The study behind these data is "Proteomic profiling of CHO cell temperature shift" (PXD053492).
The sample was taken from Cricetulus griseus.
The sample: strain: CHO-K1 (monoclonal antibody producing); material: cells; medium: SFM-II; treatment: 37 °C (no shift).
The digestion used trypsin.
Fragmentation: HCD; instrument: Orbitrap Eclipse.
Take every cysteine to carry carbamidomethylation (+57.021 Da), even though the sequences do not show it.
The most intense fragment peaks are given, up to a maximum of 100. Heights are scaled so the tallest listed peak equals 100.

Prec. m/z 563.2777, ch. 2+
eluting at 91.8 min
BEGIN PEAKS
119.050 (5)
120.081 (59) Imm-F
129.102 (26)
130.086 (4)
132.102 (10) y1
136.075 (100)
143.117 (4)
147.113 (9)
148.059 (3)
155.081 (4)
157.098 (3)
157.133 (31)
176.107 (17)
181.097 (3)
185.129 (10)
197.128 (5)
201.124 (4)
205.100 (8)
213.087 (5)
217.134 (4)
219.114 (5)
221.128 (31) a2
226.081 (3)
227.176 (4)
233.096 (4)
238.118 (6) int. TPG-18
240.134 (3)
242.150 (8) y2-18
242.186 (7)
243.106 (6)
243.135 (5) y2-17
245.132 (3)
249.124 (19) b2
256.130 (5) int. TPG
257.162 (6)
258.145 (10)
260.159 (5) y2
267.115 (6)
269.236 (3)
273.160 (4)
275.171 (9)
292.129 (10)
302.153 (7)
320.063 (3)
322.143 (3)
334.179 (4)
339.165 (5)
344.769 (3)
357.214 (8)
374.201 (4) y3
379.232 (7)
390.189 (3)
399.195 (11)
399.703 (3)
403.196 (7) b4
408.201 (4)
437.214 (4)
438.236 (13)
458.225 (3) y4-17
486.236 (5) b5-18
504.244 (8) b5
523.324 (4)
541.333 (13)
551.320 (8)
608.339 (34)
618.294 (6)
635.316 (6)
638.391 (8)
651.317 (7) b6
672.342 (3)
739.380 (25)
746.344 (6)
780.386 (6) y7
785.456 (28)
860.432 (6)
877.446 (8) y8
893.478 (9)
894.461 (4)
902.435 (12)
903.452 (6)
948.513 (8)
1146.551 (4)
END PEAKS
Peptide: FTPGTFTNQI (confidence 0.95)
Mods: none; Molecular formula: C52H76N12O16; Calculated mass: 1124.5502 Da; Matched intensity: 25%; Bonds covered: 8 of 9; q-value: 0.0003; Precursor neutral mass: 1124.541 Da; Specificity: one end was not made by the enzyme; Order taken from the database: F1-T2